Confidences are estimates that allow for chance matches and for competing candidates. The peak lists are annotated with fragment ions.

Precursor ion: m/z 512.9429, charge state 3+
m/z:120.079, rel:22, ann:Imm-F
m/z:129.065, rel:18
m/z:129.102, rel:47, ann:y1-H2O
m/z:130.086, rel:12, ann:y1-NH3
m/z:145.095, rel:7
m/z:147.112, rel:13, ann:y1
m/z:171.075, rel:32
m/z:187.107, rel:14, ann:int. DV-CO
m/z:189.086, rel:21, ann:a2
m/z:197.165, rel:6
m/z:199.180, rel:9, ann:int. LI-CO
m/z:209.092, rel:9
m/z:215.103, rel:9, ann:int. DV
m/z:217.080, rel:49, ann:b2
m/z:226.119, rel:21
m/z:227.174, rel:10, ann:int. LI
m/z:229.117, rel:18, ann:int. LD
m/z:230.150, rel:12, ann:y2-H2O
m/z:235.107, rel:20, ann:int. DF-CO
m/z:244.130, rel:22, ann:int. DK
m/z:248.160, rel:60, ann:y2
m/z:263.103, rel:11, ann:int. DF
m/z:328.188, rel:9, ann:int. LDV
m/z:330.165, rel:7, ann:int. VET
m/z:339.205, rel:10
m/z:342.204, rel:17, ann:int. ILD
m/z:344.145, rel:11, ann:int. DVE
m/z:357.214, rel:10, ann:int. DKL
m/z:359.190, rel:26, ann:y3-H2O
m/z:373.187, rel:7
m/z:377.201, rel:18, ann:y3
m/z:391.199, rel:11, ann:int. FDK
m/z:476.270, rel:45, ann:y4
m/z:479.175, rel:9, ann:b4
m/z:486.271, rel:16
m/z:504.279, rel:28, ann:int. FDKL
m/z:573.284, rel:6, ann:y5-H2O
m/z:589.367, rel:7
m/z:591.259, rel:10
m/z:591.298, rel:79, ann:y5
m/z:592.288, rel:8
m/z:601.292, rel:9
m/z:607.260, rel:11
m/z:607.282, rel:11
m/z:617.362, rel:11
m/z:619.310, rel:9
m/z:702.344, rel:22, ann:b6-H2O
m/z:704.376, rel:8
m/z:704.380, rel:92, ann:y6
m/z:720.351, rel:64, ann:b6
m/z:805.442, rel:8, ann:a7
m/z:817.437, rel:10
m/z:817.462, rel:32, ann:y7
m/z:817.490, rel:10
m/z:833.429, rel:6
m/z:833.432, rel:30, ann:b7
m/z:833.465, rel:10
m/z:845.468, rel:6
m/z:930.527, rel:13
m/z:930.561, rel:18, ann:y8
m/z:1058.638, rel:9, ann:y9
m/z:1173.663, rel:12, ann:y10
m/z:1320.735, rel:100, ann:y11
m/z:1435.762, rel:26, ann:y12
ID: TDFDKLILDVETK, probability 99%
Chemical formula: C69H113N15O24
Mass error: -0.9 ppm
Explained intensity: 80%
Observed mass: 1535.807 Da
Residues whose order the peaks leave open: none

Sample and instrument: Sauton medium cultures; culture filtrate and cell lysate separated by SDS-PAGE; 40 and 60 kDa bands excised, reduced, alkylated, in-gel trypsin digestion; nanoLC on TripleTOF 5600+ in data-dependent mode. Experimental condition: organism: Mycobacterium bovis BCG; medium: Sauton medium; extract: SDS-PAGE gel band, in-gel trypsin digest. The proteins had been digested by trypsin. Instrument for these spectra: TripleTOF 5600.